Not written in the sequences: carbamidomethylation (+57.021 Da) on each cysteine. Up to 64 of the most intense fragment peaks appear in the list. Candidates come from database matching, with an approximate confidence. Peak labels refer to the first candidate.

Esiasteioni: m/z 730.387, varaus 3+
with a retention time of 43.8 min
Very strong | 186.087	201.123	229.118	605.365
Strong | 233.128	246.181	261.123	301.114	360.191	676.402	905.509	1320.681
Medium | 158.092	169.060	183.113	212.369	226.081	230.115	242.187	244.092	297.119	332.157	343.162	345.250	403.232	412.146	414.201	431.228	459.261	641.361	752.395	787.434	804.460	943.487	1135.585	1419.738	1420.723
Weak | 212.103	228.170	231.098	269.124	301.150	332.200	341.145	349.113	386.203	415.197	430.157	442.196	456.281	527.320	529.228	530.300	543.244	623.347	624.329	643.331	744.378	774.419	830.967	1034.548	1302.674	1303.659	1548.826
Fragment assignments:
- internal NA-CO, 158.092
- internal NA, 186.087
- a2, 201.123
- internal QT-H2O, 212.103
- internal EN-H2O, 226.081
- y2-H2O, 228.170
- b2, 229.118
- internal QT, 230.115
- internal TE, 231.098
- internal PY-CO, 233.128
- internal IK, 242.187
- internal EN, 244.092
- y2, 246.181
- internal PY, 261.123
- internal NAD, 301.114
- internal TQA, 301.150
- b3, 343.162
- y3, 345.250
- internal PYV, 360.191
- a4, 386.203
- b4, 414.201
- internal ENAD, 430.157
- internal APYV, 431.228
- internal DIKV, 456.281
- internal PYVV, 459.261
- b5, 529.228
- y5, 605.365
- y6, 676.402
- b7-H2O, 752.395
- y14(2+), 774.419
- y7-NH3, 787.434
- y7, 804.460
- y15(2+), 830.967
- y8, 905.509
- y9, 1034.548
- y12-H2O, 1302.674
- y12-NH3, 1303.659
- y12, 1320.681
- y13, 1419.738
Possible sequences:
#1 VENADIKVGQTETQAPYVVK (prob. 0.99)
Modified residues: none
Elemental formula: C96H157N25O33
Calculated mass: 2188.1376 Da
Share of listed intensity explained: 83%
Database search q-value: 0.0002
Protein match: Methanol dehydrogenase (Cytochrome) large subunit apoprotein (SAMN04488557_2193, A0A1I7NHC5)
Observed mass: 2188.139 Da

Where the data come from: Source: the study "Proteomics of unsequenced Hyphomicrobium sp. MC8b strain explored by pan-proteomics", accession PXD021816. This one is from Hyphomicrobium sp. MC8b. Sample details: strain: MC8b; material: cells; medium: mineral minimal medium; time: exponential phase; genome: PRJEB40967. Proteolysis was carried out with trypsin. Acquisition was done on Q Exactive HF.